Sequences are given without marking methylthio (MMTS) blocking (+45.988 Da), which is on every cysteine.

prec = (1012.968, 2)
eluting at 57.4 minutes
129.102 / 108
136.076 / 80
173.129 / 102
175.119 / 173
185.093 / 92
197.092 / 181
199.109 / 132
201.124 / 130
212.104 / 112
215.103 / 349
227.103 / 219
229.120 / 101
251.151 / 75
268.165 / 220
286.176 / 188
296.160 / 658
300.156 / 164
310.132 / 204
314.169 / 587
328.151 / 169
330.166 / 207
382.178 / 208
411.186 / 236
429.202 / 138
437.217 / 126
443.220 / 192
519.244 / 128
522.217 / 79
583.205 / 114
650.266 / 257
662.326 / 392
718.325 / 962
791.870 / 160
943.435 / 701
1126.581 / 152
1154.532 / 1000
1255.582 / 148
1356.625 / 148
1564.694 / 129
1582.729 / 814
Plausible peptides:
1) [Acetyl]-ATVEPETTPNPQPSEEEK (probable)
Molecular formula: C85H133N21O36
Calculated mass: 2023.9222 Da
Explained intensity: 78%
Bonds covered: 8 of 17
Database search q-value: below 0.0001
Protein match: Eukaryotic translation initiation factor 4E (EIF4E, A0A8V0XDG8)
Residues whose order the peaks leave open: A1-T2, P5-E6, P9-N10, P11-Q12, P13-K18
Identified fragments:
129.102 / 108 = y1-H2O
136.076 / 80 = unassigned
173.129 / 102 = internal TV-CO
175.119 / 173 = unassigned
185.093 / 92 = internal PS
197.092 / 181 = b2-H2O
199.109 / 132 = internal TP
201.124 / 130 = internal TV
212.104 / 112 = internal PN
215.103 / 349 = b2
227.103 / 219 = internal EP
229.120 / 101 = internal VE
251.151 / 75 = unassigned
268.165 / 220 = unassigned
286.176 / 188 = a3
296.160 / 658 = b3-H2O
300.156 / 164 = internal TTP
310.132 / 204 = unassigned
314.169 / 587 = b3
328.151 / 169 = internal PET
330.166 / 207 = internal TVE
382.178 / 208 = unassigned
411.186 / 236 = unassigned
429.202 / 138 = internal PETT
437.217 / 126 = internal PNPQ
443.220 / 192 = b4
519.244 / 128 = unassigned
522.217 / 79 = unassigned
583.205 / 114 = unassigned
650.266 / 257 = unassigned
662.326 / 392 = unassigned
718.325 / 962 = y6
791.870 / 160 = y14 2+
943.435 / 701 = y8
1126.581 / 152 = unassigned
1154.532 / 1000 = y10
1255.582 / 148 = y11
1356.625 / 148 = y12
1564.694 / 129 = y14-H2O
1582.729 / 814 = y14

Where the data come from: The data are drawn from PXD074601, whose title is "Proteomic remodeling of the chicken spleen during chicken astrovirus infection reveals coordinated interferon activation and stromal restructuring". Sampled organism(s): Gallus gallus. Recorded for this sample: strain: specific-pathogen-free White Leghorn; material: spleen; time: 4 days post-infection. Cleavage enzyme: trypsin. Recorded on Q Exactive.